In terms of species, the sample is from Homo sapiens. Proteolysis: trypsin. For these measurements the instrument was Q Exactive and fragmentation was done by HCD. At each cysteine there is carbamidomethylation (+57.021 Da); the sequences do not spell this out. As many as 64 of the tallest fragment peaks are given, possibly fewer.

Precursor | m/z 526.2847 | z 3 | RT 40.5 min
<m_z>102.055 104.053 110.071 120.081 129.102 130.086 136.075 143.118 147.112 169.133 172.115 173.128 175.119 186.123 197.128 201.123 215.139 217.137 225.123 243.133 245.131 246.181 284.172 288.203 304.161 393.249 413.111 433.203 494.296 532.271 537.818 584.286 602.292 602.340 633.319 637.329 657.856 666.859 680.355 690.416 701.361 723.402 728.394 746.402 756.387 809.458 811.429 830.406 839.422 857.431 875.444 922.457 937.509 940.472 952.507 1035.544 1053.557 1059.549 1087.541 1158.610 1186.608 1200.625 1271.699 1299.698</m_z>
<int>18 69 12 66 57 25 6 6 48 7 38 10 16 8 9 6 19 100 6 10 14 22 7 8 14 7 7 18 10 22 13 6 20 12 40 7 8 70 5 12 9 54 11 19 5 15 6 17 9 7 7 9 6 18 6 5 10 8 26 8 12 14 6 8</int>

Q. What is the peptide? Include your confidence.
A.
1. MLEEERVPVTFVK: 0.99

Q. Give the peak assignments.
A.
immonium E: 102.055
immonium M: 104.053
immonium F: 120.081
y1-H2O: 129.102
y1-NH3: 130.086
y1: 147.112
internal VT-CO: 173.128
y3^2: 197.128
internal VT: 201.123
internal LE-CO: 215.139
a2: 217.137
internal LE-H2O: 225.123
internal LE: 243.133
b2: 245.131
y2: 246.181
y3: 393.249
y4: 494.296
y9^2: 537.818
b10-NH3^2: 584.286
y10^2: 602.340
y11-H2O^2: 657.856
y11^2: 666.859
y6: 690.416
y12^2: 723.402

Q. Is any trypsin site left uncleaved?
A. 1, after R6.